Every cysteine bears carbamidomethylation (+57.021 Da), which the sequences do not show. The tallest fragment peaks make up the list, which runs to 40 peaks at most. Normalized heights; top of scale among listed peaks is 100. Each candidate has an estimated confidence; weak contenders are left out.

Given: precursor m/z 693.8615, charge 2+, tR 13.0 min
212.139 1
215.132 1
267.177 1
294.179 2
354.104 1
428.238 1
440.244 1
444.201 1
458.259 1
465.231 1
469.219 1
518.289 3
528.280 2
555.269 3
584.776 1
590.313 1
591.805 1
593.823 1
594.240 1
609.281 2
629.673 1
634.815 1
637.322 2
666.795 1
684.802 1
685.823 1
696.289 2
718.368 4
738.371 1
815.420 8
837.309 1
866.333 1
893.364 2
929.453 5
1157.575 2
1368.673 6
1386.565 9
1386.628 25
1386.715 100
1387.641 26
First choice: TKVENPEAEITR
Confidence: 0.90
Modified residues: none
Theoretical neutral mass: 1385.7151 Da
Precursor error: -4.8 ppm
Bond coverage: 5 of 11
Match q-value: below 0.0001
Matched peaks:
mz,ion
518.289,y4
718.368,y6
815.420,y7
929.453,y8
465.231,y8^2
1157.575,y10
458.259,b4
634.815,y11-NH3^2
212.139,b2-H2O
440.244,b4-H2O
555.269,b5-NH3
1386.715,precursor

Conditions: Enzyme: trypsin.